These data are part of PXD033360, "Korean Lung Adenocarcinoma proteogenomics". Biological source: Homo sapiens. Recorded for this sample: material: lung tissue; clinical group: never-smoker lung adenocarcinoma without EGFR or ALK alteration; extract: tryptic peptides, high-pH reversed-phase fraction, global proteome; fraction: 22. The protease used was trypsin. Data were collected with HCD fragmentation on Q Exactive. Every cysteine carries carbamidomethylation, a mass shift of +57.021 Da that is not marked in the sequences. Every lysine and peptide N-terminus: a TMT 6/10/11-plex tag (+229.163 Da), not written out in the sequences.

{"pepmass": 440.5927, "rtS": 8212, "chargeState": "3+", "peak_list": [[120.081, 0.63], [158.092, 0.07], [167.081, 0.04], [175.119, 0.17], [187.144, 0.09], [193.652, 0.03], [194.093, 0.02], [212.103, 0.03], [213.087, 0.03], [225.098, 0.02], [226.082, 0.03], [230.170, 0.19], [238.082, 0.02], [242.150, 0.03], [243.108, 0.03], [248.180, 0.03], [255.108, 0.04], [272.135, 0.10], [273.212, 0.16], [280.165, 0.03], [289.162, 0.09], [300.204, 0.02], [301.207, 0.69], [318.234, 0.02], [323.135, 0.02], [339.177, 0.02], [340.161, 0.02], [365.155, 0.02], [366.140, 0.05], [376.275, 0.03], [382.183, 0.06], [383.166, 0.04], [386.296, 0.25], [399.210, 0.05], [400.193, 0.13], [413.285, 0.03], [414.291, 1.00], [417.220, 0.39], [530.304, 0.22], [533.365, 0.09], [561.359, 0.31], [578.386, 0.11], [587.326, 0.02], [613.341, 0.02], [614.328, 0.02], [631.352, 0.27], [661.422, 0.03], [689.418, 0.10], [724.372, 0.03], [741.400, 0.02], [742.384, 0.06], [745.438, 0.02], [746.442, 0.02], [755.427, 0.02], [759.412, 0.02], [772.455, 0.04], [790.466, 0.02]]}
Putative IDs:
#1 AIFQTIQNR (prob. 99%)
Theoretical neutral mass: 1318.7560 Da
Intensity explained: 85%
Bond coverage: 8 of 8
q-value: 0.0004
From protein: Importin-7 (IPO7, O95373)
Fragment ions: 175.119 -> y1, 289.162 -> y2, 417.220 -> y3, 530.304 -> y4, 631.352 -> y5, 759.412 -> y6, 301.207 -> b1, 414.291 -> b2, 561.359 -> b3, 689.418 -> b4, 790.466 -> b5, 158.092 -> y1-NH3, 272.135 -> y2-NH3, 399.210 -> y3-H2O, 400.193 -> y3-NH3, 613.341 -> y5-H2O, 614.328 -> y5-NH3, 741.400 -> y6-H2O, 742.384 -> y6-NH3, 772.455 -> b5-H2O, 273.212 -> a1, 386.296 -> a2, 533.365 -> a3, 661.422 -> a4, 242.150 -> int IQ, 243.108 -> int QN, 120.081 -> F immonium, 230.170 -> whole tag